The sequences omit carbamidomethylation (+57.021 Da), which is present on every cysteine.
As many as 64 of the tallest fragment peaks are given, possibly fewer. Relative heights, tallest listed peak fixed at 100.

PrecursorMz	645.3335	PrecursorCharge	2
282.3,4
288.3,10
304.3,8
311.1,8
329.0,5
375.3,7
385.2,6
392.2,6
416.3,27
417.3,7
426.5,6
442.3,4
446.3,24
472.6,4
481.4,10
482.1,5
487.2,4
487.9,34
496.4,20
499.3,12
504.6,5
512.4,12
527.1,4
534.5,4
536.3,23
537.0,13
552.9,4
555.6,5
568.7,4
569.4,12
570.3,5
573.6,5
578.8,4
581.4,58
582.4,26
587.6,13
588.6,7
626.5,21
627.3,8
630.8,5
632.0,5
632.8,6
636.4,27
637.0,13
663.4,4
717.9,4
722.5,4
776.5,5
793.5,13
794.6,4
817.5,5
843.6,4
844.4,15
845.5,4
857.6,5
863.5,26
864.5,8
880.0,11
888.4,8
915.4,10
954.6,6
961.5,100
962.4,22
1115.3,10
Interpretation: LSQPAS[Phospho]PLQLR (prob. 99%)
Chemical formula: C53H93N16O19P
Share of listed intensity explained: 45%
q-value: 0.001
Neutral mass: 1288.652 Da
Order taken from the database: L1-Q3, P4-A5, P7-L8, L10-R11
Ions assigned: 288.3: y(2), 311.1: b(3)-18, 416.3: y(3), 417.3: y(3)+i, 481.4: y(8)(2+), 496.4: y(9)-98(2+), 512.4: y(4)-17, 536.3: y(9)-18(2+), 626.5: y(5), 627.3: y(5)+i, 636.4: precursor-18(2+), 663.4: b(7)-98, 776.5: b(8)-98, 793.5: y(6), 794.6: y(6)+i, 863.5: y(8)-98, 961.5: y(8), 962.4: y(8)+i

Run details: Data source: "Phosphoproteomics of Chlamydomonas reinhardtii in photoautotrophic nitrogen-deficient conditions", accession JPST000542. Experimental condition: organism: Chlamydomonas reinhardtii; material: cells; genotype: wild type; medium: photoautotrophic, nitrogen-deficient, air with 5% CO2. The proteins had been digested by trypsin. The data come from LTQ Orbitrap. Fragment tolerance: 0.5 m/z.